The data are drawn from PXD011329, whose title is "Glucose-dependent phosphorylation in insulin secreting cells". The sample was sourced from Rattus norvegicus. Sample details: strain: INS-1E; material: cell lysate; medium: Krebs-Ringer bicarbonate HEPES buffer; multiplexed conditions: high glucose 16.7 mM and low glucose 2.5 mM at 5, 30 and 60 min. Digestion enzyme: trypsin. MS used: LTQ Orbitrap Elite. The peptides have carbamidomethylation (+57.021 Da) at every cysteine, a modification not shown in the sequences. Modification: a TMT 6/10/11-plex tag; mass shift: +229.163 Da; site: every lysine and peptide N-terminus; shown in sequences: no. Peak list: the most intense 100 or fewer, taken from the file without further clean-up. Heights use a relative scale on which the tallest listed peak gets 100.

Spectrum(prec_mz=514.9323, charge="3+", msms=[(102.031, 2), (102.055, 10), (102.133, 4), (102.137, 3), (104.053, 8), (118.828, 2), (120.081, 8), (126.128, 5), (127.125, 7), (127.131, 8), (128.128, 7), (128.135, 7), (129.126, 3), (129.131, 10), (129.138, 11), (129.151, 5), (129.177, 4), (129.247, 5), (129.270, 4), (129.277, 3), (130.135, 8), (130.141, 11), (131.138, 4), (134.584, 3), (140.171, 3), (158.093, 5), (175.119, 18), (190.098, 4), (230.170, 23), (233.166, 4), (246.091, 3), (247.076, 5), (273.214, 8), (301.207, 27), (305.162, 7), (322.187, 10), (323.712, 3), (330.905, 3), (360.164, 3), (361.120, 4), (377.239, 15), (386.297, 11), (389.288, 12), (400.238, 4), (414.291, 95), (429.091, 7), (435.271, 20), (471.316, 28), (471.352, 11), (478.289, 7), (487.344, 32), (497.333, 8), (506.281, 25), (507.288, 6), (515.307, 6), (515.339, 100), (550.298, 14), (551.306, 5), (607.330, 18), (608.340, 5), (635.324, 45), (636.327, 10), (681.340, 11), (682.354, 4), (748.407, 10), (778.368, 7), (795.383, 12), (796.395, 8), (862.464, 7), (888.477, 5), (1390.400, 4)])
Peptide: FEELNMDLFR
How sure: very high
Modified residues: only the fixed ones
Molecular formula: C67[13C]4H108N15[15N]O20S
Mass error: -0.0 ppm
Share of listed intensity explained: 46%
Species: Rattus norvegicus
Neutral mass: 1541.775 Da
Order taken from the database: none
Explained peaks: 102.055: E immonium; 104.053: M immonium; 120.081: F immonium; 126.128: tag reporter; 127.125: tag reporter; 127.131: tag reporter; 128.128: tag reporter; 128.135: tag reporter; 129.126: tag reporter; 129.131: tag reporter; 129.138: tag reporter; 130.135: tag reporter; 130.141: tag reporter; 131.138: tag reporter; 158.093: y1-NH3; 175.119: y1; 230.170: whole tag; 246.091: internal NM; 247.076: internal MD; 305.162: y2-NH3; 322.187: y2; 361.120: internal NMD; 377.239: b1; 435.271: y3; 478.289: a2; 506.281: b2; 507.288: b2 iso1; 550.298: y4; 551.306: y4 iso1; 607.330: a3; 635.324: b3; 636.327: b3 iso1; 681.340: y5; 748.407: b4; 795.383: y6